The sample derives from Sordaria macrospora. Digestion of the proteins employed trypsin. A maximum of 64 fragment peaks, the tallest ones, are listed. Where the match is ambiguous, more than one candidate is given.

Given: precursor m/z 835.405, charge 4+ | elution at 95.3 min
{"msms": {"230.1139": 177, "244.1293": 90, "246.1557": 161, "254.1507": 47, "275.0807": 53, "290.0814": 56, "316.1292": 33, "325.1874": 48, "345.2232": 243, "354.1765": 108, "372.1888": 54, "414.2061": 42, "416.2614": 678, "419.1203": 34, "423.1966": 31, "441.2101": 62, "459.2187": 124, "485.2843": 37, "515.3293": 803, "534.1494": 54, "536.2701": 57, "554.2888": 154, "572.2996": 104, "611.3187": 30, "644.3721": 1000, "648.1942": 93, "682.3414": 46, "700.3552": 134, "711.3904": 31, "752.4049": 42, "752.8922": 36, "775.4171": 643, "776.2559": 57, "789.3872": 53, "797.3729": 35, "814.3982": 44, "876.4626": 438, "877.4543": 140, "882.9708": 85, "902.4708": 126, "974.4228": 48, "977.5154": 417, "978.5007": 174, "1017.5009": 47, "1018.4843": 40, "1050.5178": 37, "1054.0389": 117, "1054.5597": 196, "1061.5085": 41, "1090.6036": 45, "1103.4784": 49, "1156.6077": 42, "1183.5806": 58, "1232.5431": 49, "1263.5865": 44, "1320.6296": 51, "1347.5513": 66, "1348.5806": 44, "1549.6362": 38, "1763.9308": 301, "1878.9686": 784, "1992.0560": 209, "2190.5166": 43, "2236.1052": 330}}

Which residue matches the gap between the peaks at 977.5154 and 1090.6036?
Observed difference: 113.0882. Matching residue: leucine or isoleucine (L/I). Residue mass: 113.0841.

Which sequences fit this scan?
AATQSLQNC[Carbamidomethyl]EEDLDFLREQITTMEVAVAR
How sure: near certain

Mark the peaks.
{"230.1139": "TQ internal", "244.1293": "b3", "246.1557": "y2", "275.0807": "NC[Carbamidomethyl] internal", "290.0814": "C[Carbamidomethyl]E internal", "345.2232": "y3", "354.1765": "b4-H2O", "372.1888": "b4", "414.2061": "REQ internal", "416.2614": "y4", "419.1203": "C[Carbamidomethyl]EE internal", "441.2101": "b5-H2O", "459.2187": "b5", "515.3293": "y5", "534.1494": "C[Carbamidomethyl]EED internal", "554.2888": "b6-H2O", "572.2996": "b6", "644.3721": "y6", "682.3414": "b7-H2O", "700.3552": "b7", "752.4049": "y13++", "775.4171": "y7", "797.3729": "b8-NH3", "814.3982": "b8", "876.4626": "y8", "974.4228": "b9", "977.5154": "y9", "1054.0389": "y18++", "1090.6036": "y10", "1103.4784": "b10", "1232.5431": "b11", "1347.5513": "b12", "1763.9308": "y15", "1878.9686": "y16", "1992.0560": "y17", "2236.1052": "y19"}

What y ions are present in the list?
y2, y3, y4, y5, y6, y7, y8, y9, y10, y13, y15, y16, y17, y18 and y19.

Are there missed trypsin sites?
1, on the C-terminal side of R17.

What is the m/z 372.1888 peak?
m/z 372.1888 is b4: the first 4 residues (AATQ), charge 1+.

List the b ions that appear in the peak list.
b3, b4, b5, b6, b7, b8, b9, b10, b11 and b12.